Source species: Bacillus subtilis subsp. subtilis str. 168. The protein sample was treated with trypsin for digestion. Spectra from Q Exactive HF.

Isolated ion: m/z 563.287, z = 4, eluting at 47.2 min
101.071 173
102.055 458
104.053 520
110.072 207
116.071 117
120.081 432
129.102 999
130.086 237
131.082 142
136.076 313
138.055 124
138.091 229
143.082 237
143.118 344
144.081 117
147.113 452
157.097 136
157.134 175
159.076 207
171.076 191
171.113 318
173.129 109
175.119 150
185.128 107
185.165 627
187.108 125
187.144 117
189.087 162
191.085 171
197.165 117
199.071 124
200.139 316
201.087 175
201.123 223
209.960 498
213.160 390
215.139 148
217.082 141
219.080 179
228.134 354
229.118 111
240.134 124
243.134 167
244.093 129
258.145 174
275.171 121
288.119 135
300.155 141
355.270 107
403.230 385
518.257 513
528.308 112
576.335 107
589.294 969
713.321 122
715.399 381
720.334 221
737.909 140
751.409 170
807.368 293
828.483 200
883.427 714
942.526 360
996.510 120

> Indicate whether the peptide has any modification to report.
No reportable modification.

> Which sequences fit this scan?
{"KILSESGLNITSAESMADGAQK": "99%"}

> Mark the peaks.
147.113 [y1 +K], 275.171 [y2 +Q], 138.091 [y2(2+)], 403.230 [y4 +GA], 518.257 [y5 +D], 589.294 [y6 +A], 720.334 [y7 +M], 807.368 [y8 +S], 355.270 [b3 +KIL], 715.399 [b7], 828.483 [b8 +L], 942.526 [b9 +N], 528.308 [b10(2+) +I], 129.102 [y1-H2O], 130.086 [y1-NH3], 258.145 [y2-NH3], 244.093 [int. ADG], 288.119 [int. SAE], 101.071 [Imm-Q], 102.055 [Imm-E], 104.053 [Imm-M]

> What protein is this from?
Succinate--CoA ligase [ADP-forming] subunit beta (sucC, P80886), residues 359 to 380.

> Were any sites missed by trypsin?
Number missed: 1, directly after K1.